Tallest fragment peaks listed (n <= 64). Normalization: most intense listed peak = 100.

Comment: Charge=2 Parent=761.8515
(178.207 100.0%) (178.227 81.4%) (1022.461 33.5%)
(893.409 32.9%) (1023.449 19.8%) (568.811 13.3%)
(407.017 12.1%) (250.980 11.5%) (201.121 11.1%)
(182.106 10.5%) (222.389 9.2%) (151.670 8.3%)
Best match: SLNWEEMEK[GG]SR (90%)
Mods: a diglycine remnant of ubiquitin on K9
Molecular formula: C63H99N19O23S
Theoretical neutral mass: 1521.6882 Da
Error: +0.2 ppm
Explained intensity: 23%
Backbone bonds with an ion: 3 of 10
Protein: Proteasome assembly chaperone 2 (PSMG2, Q969U7)
Residues: 157-167
Organism: Homo sapiens
Neutral mass: 1521.688 Da
Order not shown by the fragments: S1-L2, N3-W4, E6-R11
What each peak is: 893.41: y6+; 1022.46: y7+ +E; 201.12: b2+ +SL

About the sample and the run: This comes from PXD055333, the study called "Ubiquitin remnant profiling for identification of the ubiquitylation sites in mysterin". Origin (species): Homo sapiens. Digestion enzyme: trypsin. Spectra were recorded on Orbitrap Fusion Lumos using HCD fragmentation.